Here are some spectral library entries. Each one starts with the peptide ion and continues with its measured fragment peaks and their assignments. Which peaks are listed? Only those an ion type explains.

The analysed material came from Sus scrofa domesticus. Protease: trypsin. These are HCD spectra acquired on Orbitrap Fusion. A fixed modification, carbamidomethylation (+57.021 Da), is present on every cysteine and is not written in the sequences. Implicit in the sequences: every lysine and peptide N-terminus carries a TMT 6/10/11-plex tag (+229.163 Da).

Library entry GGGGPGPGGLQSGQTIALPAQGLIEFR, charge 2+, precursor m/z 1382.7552
175.119	25	y1
230.170	98	intact tag
287.191	16	b1
322.187	67	y2
344.213	16	b2
354.177	11	int PAQG
401.234	21	b3
430.261	14	a4
451.230	13	y3
458.255	49	b4
467.259	16	int PAQGL
564.310	12	y4
584.335	11	a6
612.330	41	b6
734.418	17	y6
738.411	9	a8
766.400	17	b8
823.424	29	b9
908.515	24	a10
936.507	21	b10
1030.565	100	y9
1064.569	20	b11
1143.648	18	y10
1214.686	25	y11
1374.238	12	parent-NH3^2+
Assignment confidence: firm

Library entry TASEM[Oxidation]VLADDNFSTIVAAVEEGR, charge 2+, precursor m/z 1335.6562
175.119	23	y1
230.170	100	intact tag
232.140	22	y2
303.222	9	a1
331.218	27	b1
361.183	19	y3
402.255	27	b2
489.285	16	b3
590.336	18	a4
618.328	38	b4
660.330	14	y6
701.364	28	b5-CH4SO
731.367	20	y7
765.362	17	b5
800.434	38	b6-CH4SO
830.437	14	y8
864.430	10	b6
913.518	19	b7-CH4SO
977.509	14	b7
1303.658	47	parent-CH4SO^2+
1392.713	13	y13
Assignment confidence: firm

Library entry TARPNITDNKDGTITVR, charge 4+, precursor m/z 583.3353
158.092	18	y1-NH3
175.118	100	y1
230.170	60	intact tag
279.681	32	b3^2+
402.254	18	b2
541.329	57	b3-NH3
549.809	85	b8^2+
562.318	80	b11^3+
578.831	17	parent-H2O^4+
615.008	25	b13^3+
615.342	36	b13^3+ iso1
616.861	65	y9^2+
646.388	85	y6
652.700	22	b14^3+
674.372	29	y10^2+
724.897	33	y11^2+
752.424	25	b5-NH3
761.416	23	y7
886.988	20	y14^2+
Assignment confidence: firm

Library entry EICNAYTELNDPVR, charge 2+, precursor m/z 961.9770
169.133	6	int PV-CO
175.119	31	y1
197.128	5	int PV
230.170	61	intact tag
331.218	26	a1
354.213	11	y3-NH3
359.212	71	b1
371.240	100	y3
444.301	17	a2
472.296	36	b2
604.330	4	a3
632.325	6	b3
746.367	14	b4
789.409	5	a5
817.404	17	b5
943.484	4	y8
953.464	7	parent-NH3^2+
980.466	5	b6
1081.515	5	b7
1210.564	4	b8
1552.702	5	b11
Assignment confidence: firm